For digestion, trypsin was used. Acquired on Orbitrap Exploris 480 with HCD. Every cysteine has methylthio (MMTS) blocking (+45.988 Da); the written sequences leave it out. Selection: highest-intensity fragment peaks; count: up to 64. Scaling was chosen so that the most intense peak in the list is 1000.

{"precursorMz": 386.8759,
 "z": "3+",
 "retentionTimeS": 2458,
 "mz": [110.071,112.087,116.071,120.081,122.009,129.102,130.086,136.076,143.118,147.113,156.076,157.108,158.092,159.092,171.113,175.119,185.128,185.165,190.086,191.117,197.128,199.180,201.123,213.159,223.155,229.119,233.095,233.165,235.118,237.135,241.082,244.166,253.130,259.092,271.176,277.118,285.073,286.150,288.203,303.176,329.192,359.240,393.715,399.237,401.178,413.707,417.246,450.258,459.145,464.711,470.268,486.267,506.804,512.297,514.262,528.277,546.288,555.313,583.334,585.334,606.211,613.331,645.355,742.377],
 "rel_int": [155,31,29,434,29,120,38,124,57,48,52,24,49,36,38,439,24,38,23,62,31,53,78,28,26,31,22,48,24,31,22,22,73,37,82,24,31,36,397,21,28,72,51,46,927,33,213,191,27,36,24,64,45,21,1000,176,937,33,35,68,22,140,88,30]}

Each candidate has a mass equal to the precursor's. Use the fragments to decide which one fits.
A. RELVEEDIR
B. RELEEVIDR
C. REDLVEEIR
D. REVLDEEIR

Candidate C: REDLVEEIR. b and y ions that find a matching peak: 4 for A, 4 for B, 10 for C and 7 for D.

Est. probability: 99%
Ion assignments: 175.119 (y1 +R), 288.203 (y2 +I), 417.246 (y3 +E), 546.288 (y4 +E), 645.355 (y5 +V), 286.150 (b2 +RE), 401.178 (b3 +D), 514.262 (b4 +L), 613.331 (b5 +V), 742.377 (b6 +E), 157.108 (y1-H2O), 158.092 (y1-NH3), 271.176 (y2-NH3), 399.237 (y3-H2O), 528.277 (y4-H2O), 486.267 (a4), 585.334 (a5), 185.165 (internal LV-CO), 201.123 (internal DL-CO), 213.159 (internal LV), 229.119 (internal DL), 241.082 (internal EE-H2O), 259.092 (internal EE), 112.087 (immonium R-NH3)